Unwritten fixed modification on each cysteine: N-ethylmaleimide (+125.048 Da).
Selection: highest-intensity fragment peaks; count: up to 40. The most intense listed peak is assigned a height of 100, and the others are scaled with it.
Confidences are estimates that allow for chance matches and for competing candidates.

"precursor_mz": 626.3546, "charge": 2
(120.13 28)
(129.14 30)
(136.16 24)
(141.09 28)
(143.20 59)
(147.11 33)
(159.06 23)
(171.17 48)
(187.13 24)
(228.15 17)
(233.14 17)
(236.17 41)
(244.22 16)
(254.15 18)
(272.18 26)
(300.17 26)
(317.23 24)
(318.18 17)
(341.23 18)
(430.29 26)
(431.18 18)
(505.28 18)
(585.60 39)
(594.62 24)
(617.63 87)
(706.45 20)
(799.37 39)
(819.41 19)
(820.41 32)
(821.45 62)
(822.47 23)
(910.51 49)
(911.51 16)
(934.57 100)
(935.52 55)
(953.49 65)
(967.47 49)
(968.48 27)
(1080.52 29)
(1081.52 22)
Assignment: (ac)-M(ox)KLDYILGLK [80%] or M(ox)K(ac)LDYILGLK [10%]
Same sequence; the site is what is uncertain.
Assignments under the best match: y8 at 934.57 | precursor-H2O++ at 617.63 | y7 at 821.45 | y1 at 147.11 | y1-H2O at 129.14 | y5++ at 272.18 | b2-H2O or y3-NH3 at 300.17 | y4 at 430.29 | y3 at 317.23 | Y immonium at 136.16 | y6 at 706.45 | b2 at 318.18

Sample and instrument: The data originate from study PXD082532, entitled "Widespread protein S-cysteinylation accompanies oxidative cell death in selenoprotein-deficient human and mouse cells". Organisms in this study: Homo sapiens and Mus musculus. Conditions of this sample: extract: in-gel tryptic digest. Proteins were cut into peptides with trypsin. Tandem mass spectra were obtained on Orbitrap Fusion Lumos by means of HCD fragmentation. MS2 resolution: low (0.5 m/z tolerance).